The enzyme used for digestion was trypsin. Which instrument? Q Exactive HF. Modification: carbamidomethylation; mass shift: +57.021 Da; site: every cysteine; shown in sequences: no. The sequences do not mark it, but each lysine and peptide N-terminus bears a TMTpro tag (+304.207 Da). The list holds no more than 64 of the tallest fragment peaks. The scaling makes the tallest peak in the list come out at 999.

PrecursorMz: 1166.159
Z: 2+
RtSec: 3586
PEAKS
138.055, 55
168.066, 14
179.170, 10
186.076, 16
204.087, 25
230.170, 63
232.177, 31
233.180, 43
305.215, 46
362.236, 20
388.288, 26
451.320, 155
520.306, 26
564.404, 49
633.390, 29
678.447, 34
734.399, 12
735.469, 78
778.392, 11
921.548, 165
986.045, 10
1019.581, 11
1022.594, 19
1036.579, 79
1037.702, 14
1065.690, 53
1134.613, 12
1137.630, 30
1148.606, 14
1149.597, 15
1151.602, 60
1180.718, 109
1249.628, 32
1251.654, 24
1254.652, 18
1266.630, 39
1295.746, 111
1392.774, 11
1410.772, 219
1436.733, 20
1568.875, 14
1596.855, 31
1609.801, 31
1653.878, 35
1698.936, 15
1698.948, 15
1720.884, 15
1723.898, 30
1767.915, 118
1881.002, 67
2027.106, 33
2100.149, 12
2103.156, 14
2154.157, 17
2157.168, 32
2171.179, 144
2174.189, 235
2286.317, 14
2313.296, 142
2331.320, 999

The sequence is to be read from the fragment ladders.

The precursor's neutral mass is 2330.303 Da, given m/z 1166.159 and charge 2+.

y ladder, read from the C-terminal end, beginning with water plus a proton (19.018):
y1 451.320: +432.302 = K(+304.21)
y2 564.404: +113.084 = L/I
y3 678.447: +114.043 = N
y4 735.469: +57.022 = G
y5 921.548: +186.079 = W
y6 1036.579: +115.031 = D
y7 1151.602: +115.023 = D
y8 1266.630: +115.028 = D
y9 1698.936: +432.306 = K(+304.21)
MH+ minus the last y ion: 632.37 = a gap (residues unknown)

b ladder, starting at 1.007 for a proton, read from the N-terminus:
b1 362.236: +361.229 = G with the terminal +304.21
b3 520.306: +158.070 = a gap that could be A + S, or G + T
b4 633.390: +113.084 = L/I
b5 1065.690: +432.300 = K(+304.21)
b6 1180.718: +115.028 = D
b7 1295.746: +115.028 = D
b8 1410.772: +115.026 = D
b9 1596.855: +186.083 = W
b10 1653.878: +57.023 = G
b11 1767.915: +114.037 = N
b12 1881.002: +113.087 = L/I
Going from the last b ion to the whole peptide (MH+ minus water): 432.30 = K(+304.21)

These steps get as far as G(158.070 Da)LKDDDWGNLK, leaving the gaps open. L stands for leucine or isoleucine, which have the same mass.

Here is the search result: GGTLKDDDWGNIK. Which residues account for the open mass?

GT weighs 158.069, for the gap of 158.070.
Peptide mass: 2330.305 Da (calculated).

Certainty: 99%
Ion assignments:
y1	451.320
y2	564.404
y3	678.447
y4	735.469
y5	921.548
y6	1036.579
y7	1151.602
y8	1266.630
y9	1698.936
b1	362.236
b3	520.306
b4	633.390
b5	1065.690
b6	1180.718
b7	1295.746
b8	1410.772
b9	1596.855
b10	1653.878
b11	1767.915
b12	1881.002
b8-H2O	1392.774
a5	1037.702
p	2331.320
internal-KDDD	778.392
tag ion	305.215